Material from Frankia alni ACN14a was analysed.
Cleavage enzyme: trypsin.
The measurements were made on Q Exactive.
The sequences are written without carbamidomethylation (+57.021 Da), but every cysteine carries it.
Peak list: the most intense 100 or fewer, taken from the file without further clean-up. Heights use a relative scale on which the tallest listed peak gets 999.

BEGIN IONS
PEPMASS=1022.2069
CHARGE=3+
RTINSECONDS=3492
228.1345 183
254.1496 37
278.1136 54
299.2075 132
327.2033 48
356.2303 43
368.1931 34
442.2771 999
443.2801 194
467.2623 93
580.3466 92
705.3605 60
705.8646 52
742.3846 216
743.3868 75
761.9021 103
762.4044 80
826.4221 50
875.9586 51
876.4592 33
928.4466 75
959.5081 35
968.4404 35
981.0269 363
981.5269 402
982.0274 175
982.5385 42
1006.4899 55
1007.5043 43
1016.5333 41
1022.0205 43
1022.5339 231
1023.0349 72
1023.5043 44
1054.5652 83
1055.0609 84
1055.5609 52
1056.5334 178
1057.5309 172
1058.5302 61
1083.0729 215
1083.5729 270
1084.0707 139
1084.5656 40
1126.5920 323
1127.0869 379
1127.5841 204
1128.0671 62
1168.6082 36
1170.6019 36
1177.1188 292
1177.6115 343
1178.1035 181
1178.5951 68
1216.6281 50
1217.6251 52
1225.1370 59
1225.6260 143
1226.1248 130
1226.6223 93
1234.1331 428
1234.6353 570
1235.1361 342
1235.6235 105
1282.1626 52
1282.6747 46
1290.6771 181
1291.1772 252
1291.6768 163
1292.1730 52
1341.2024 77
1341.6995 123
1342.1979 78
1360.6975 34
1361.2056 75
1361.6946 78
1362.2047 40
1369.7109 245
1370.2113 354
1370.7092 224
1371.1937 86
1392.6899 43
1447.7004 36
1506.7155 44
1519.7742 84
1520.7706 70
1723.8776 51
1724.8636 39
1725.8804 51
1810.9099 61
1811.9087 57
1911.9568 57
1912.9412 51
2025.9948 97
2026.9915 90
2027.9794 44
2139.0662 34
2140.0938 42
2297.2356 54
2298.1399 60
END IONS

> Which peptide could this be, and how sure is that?
* GLGVGTLNTSGFPIVEIPLRDADNADPLGR: 99%

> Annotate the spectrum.
228.1345 = b3+, 299.2075 = a4+, 327.2033 = b4+, 442.2771 = y4+, 443.2801 = y4+ isotope, 467.2623 = b6-H2O+, 580.3466 = b7-H2O+, 705.3605 = y13++, 705.8646 = y13++ isotope, 742.3846 = y7+, 743.3868 = y7+ isotope, 761.9021 = y14++, 762.4044 = y14++ isotope, 826.4221 = y15++, 875.9586 = y16++, 876.4592 = y16++ isotope, 928.4466 = y9+, 981.0269 = y18++, 981.5269 = y18++ isotope, 982.0274 = y18++ 2nd isotope, 1054.5652 = y19++, 1055.0609 = y19++ isotope, 1055.5609 = y19++ 2nd isotope, 1083.0729 = y20++, 1083.5729 = y20++ isotope, 1084.0707 = y20++ 2nd isotope, 1084.5656 = y20++ 3rd isotope, 1126.5920 = y21++, 1127.0869 = y21++ isotope, 1127.5841 = y21++ 2nd isotope, 1177.1188 = y22++, 1177.6115 = y22++ isotope, 1178.1035 = y22++ 2nd isotope, 1178.5951 = y22++ 3rd isotope, 1225.1370 = y23-H2O++, 1225.6260 = y23-NH3++, 1226.1248 = y23-NH3++ isotope, 1226.6223 = y23-NH3++ 2nd isotope, 1234.1331 = y23++, 1234.6353 = y23++ isotope, 1235.1361 = y23++ 2nd isotope, 1282.1626 = y24-NH3++, 1282.6747 = y24-NH3++ isotope, 1290.6771 = y24++, 1291.1772 = y24++ isotope, 1291.6768 = y24++ 2nd isotope, 1292.1730 = y24++ 3rd isotope, 1341.2024 = y25++, 1341.6995 = y25++ isotope, 1342.1979 = y25++ 2nd isotope, 1360.6975 = b27++, 1361.2056 = y26-NH3++, 1369.7109 = y26++, 1370.2113 = y26++ isotope, 1370.7092 = y26++ 2nd isotope, 1392.6899 = y13-NH3+

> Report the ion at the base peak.
m/z 442.2771 is identified as y4+, representing the last 4 residues (PLGR), charge 1+.

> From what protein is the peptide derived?
8-amino-7-oxononanoate synthase (FRAAL5974, Q0RD74), residues 583 to 612.

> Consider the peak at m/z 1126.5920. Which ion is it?
At m/z 1126.5920: y21++, corresponding to the last 21 residues (SGFPIVEIPLRDADNADPLGR), charge 2+.